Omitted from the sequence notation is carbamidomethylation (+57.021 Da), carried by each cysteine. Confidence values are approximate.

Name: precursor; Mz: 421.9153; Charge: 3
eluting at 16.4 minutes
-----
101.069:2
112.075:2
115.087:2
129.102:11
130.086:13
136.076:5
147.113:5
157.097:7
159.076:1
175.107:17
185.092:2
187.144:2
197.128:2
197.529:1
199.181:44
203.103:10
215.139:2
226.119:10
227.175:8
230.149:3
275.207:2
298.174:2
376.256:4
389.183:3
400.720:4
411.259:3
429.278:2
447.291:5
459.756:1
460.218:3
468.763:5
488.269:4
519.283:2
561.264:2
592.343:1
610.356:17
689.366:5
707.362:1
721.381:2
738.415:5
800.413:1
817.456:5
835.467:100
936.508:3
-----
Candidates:
1. LITTPQYATKK 99%
Molecular formula: C58H98N14O17
Cleavages seen: 9 of 10
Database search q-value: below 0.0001
Protein match: Hemerythrin-like domain-containing protein (SMACR_01557, A0A8S8ZWT3)
Position in protein: 52-62
Organism: Sordaria macrospora
Neutral mass: 1262.724 Da
Stretches of unproven order: none
Assignments:
-----
101.069:2 <Q immonium>
112.075:2 <n/a>
115.087:2 <n/a>
129.102:11 <y1-H2O>
130.086:13 <y1-NH3>
136.076:5 <Y immonium>
147.113:5 <y1>
157.097:7 <n/a>
159.076:1 <n/a>
175.107:17 <int. TT-CO>
185.092:2 <int. TT-H2O>
187.144:2 <int. IT-CO>
197.128:2 <int. IT-H2O>
197.529:1 <n/a>
199.181:44 <a2>
203.103:10 <int. TT>
215.139:2 <int. IT>
226.119:10 <int. PQ>
227.175:8 <b2>
230.149:3 <int. TK>
275.207:2 <y2>
298.174:2 <n/a>
376.256:4 <y3>
389.183:3 <int. PQY>
400.720:4 <n/a>
411.259:3 <b4-H2O>
429.278:2 <b4>
447.291:5 <y4>
459.756:1 <y8-H2O²⁺>
460.218:3 <int. PQYA>
468.763:5 <y8²⁺>
488.269:4 <n/a>
519.283:2 <y9²⁺>
561.264:2 <int. PQYAT>
592.343:1 <y5-H2O>
610.356:17 <y5>
689.366:5 <int. PQYATK>
707.362:1 <n/a>
721.381:2 <y6-NH3>
738.415:5 <y6>
800.413:1 <b7-NH3>
817.456:5 <b7>
835.467:100 <y7>
936.508:3 <y8>
-----

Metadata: The sample was sourced from Sordaria macrospora. Recorded for this sample: strain: R19027 (wild type); genotype: wild type; genome: PRJNA391581; material: mycelium; time: 7 days; medium: BMM liquid medium; method: trypsin digestion, pH 8. The peptides result from digestion with trypsin.